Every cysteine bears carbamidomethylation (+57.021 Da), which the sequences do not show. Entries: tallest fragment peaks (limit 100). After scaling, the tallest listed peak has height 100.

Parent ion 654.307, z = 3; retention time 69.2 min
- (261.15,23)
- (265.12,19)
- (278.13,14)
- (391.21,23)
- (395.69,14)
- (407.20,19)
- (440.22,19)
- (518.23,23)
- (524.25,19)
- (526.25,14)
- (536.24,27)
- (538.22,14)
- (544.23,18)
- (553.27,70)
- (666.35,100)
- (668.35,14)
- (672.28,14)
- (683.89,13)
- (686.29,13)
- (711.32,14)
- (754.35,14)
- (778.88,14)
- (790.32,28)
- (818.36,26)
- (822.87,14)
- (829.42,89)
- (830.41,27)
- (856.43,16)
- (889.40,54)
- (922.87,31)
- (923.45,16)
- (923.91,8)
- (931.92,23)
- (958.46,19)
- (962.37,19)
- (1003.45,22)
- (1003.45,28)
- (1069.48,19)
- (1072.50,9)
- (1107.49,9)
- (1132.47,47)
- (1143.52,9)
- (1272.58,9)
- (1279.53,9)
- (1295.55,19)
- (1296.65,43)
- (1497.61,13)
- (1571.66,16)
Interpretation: VAM[Oxidation]SHFEANEYINYEK
Est. probability: 0.90
Elemental formula: C87H125N21O29S; Intensity explained: 44%; Backbone bonds with an ion: 7 of 15; Protein: Aconitate hydratase, mitochondrial (aco2.S, Q6DKB9); Protein positions: 34-49; Species: Xenopus laevis; Observed mass: 1959.899 Da; Order not fixed by the main ion series: V1-F6, N13-K16
Ions assigned:
| m/z | ion |
|---|---|
| 666.35 | y5 |
| 829.42 | y6 |
| 553.27 | y4 |
| 889.40 | b8 |
| 1132.47 | b10 |
| 536.24 | y4-NH3 |
| 818.36 | b7 |
| 1003.45 | b9 |
| 958.46 | y7 |
| 1295.55 | b11 |
| 1072.50 | y8 |
| 1143.52 | y9 |
| 1272.58 | y10 |

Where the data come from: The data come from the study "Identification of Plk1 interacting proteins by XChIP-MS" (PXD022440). The origin of the sample is Xenopus laevis. Formaldehyde cross-linked nuclei, sonication, immunoprecipitation with anti-Plk1 or pre-immune serum on protein A Sepharose, short SDS-PAGE, in-gel trypsin digestion; nanoRSLC C18 75 cm, 180 min gradient, TripleTOF 4600, DDA top 20 CID. The sample: material: chromatin immunoprecipitate from sperm nuclei replicated in egg extract; extract: formaldehyde cross-linked chromatin immunoprecipitation, in-gel tryptic digest. Digestion protease: trypsin. Which instrument? TripleTOF 4600.